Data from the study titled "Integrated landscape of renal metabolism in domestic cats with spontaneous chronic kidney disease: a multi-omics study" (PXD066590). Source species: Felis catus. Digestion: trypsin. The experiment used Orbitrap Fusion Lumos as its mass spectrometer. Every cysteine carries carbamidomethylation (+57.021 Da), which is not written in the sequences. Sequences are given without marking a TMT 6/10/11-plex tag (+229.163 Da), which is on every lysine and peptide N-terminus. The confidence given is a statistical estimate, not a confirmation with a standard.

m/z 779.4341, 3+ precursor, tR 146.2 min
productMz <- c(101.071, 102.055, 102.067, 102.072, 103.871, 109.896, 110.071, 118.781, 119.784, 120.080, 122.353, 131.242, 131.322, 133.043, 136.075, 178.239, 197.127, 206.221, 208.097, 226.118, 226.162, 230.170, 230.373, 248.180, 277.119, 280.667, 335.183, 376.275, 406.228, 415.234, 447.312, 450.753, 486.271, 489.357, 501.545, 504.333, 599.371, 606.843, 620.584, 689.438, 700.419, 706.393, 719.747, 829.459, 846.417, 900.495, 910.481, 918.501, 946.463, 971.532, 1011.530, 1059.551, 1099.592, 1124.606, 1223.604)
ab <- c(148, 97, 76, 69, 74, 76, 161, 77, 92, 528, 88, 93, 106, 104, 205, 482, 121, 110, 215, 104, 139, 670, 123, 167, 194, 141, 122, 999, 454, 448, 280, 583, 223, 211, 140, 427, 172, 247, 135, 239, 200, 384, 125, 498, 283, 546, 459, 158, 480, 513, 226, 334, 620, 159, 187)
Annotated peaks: [(376.275, "y1 +K"), (504.333, "y2 +Q"), (706.393, "y4 +SD"), (910.481, "y6 +GF"), (1011.530, "y7 +T"), (1124.606, "y8 +L"), (599.371, "b3 +QIQ"), (700.419, "b4 +T"), (829.459, "b5 +E"), (900.495, "b6 +A"), (971.532, "b7 +A"), (1099.592, "b8 +Q"), (101.071, "Imm-Q"), (102.055, "Imm-E"), (120.080, "Imm-F"), (230.170, "intact tag")]
Leading candidate: QIQTEAAQLLTGFSDQK
How sure: 99%
Chemical formula: C97[13C]8H172N24[15N]2O33 | Precursor mass error: +0.7 ppm | Intensity explained: 46% | Cleavages seen: 12 of 16 | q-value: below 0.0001 | Source protein: Regulator of microtubule dynamics protein 1 (RMDN1, A0ABI7YKP8) | Location: 301-317